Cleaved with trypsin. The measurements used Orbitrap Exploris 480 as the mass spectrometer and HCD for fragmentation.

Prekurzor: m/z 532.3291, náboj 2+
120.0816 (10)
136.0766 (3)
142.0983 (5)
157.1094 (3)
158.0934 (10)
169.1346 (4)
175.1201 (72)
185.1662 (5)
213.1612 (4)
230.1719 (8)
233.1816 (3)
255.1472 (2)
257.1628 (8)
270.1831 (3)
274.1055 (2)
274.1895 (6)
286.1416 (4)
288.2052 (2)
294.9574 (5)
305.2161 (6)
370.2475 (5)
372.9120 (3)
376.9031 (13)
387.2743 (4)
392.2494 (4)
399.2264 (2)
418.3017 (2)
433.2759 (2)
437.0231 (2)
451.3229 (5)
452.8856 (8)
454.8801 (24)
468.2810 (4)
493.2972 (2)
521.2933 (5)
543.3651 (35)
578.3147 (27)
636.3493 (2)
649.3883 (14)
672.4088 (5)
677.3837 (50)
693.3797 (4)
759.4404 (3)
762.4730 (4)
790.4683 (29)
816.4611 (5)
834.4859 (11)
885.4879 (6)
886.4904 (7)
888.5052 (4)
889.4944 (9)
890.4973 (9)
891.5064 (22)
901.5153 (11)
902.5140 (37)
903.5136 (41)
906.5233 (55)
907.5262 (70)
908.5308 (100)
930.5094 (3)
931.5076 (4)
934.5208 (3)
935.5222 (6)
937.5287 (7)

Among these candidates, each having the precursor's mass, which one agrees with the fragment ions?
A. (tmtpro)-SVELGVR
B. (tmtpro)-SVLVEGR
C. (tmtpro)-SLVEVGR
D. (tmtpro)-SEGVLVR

Candidate D: (tmtpro)-SEGVLVR.

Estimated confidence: secure, 99%
Fragment matches:
  157.11 y1-H2O+
  158.09 y1-NH3+
  175.12 y1+
  257.16 y2-NH3+
  270.18 internal-GVL
  274.19 y2+
  286.14 internal-EGV
  305.22 tag ion
  370.25 y3-NH3+
  387.27 y3+
  392.25 b1+
  399.23 internal-EGVL
  493.30 a2+
  521.29 b2+
  543.37 y5+
  578.31 b3+
  649.39 a4+
  672.41 y6+
  677.38 b4+
  762.47 a5+
  790.47 b5+